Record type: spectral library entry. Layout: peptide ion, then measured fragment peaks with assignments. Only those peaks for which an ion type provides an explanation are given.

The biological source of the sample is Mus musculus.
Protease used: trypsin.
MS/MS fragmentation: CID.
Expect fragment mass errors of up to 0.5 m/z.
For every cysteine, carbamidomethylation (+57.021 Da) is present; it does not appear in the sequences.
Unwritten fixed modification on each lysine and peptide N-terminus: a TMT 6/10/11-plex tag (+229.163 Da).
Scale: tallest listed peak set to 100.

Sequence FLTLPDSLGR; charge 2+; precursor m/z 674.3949
349.10 (6)(a1) 377.19 (21)(b1) 432.20 (100)(y4) 433.19 (7)(y4 13C) 490.24 (21)(b2) 591.29 (18)(b3)
644.22 (26)(y6) 665.36 (34)(parent-H2O²⁺) 686.35 (6)(b4-H2O) 704.27 (32)(b4) 757.19 (12)(y7) 916.47 (94)(b6)
Confidence: 99%

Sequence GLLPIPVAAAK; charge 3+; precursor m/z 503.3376
295.24 (3)(y4²⁺) 362.28 (2)(b5²⁺) 376.17 (49)(y1) 377.17 (9)(y1 13C) 384.19 (2)(y6-H2O²⁺) 393.33 (59)(y6²⁺)
410.85 (7)(b6²⁺) 447.18 (38)(y2) 448.11 (7)(y2 13C) 460.33 (27)(b7²⁺) 495.82 (65)(b8²⁺) 497.21 (17)(parent-H2O³⁺)
518.23 (24)(y3) 519.32 (4)(y3 13C) 531.32 (86)(b9²⁺) 566.87 (100)(b10²⁺) 589.19 (8)(y4) 590.21 (2)(y4 13C)
723.25 (30)(b5) 724.24 (7)(b5 13C) 785.27 (2)(y6) 919.45 (2)(b7)
Confidence: 99%

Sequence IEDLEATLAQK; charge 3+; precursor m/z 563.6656
288.19 (2)(y3²⁺) 344.76 (2)(y4²⁺) 376.25 (28)(y1) 377.21 (10)(y1 13C) 450.78 (3)(b6²⁺) 487.26 (3)(y2-NH3)
492.27 (13)(b7-H2O²⁺) 501.39 (17)(b7²⁺) 504.23 (39)(y2) 505.21 (5)(y2 13C) 548.80 (100)(b8-H2O²⁺) 551.83 (3)(y8²⁺)
575.19 (31)(y3) 576.23 (4)(y3 13C) 593.33 (91)(b9²⁺) 657.34 (6)(b10²⁺) 688.21 (2)(y4) 900.33 (2)(b6)
983.53 (4)(b7-H2O) 1001.33 (4)(b7)
Confidence: 99%

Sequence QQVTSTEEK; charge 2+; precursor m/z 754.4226
330.33 (26)(a1) 358.33 (79)(b1) 376.29 (78)(y1) 486.29 (100)(b2) 505.41 (93)(y2) 506.47 (43)(y2 13C)
585.36 (100)(b3) 634.31 (27)(y3) 686.32 (44)(b4) 735.46 (39)(y4) 822.39 (47)(y5) 923.38 (82)(y6)
1004.52 (98)(y7-H2O) 1022.47 (26)(y7) 1132.45 (33)(b8) 1150.54 (38)(y8)
Confidence: 99%

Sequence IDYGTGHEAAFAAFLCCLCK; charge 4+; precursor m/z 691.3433
376.19 (37)(y1) 405.35 (17)(y4²⁺) 485.43 (25)(y5²⁺) 536.21 (97)(y2) 537.31 (25)(y2 13C) 541.75 (12)(y6²⁺)
649.20 (19)(y3) 731.95 (14)(b12²⁺) 767.39 (29)(b13²⁺) 769.20 (12)(y18³⁺) 841.00 (100)(b14²⁺) 897.43 (46)(b15²⁺)
977.40 (21)(b16²⁺) 1057.51 (34)(b17²⁺)
Confidence: 99%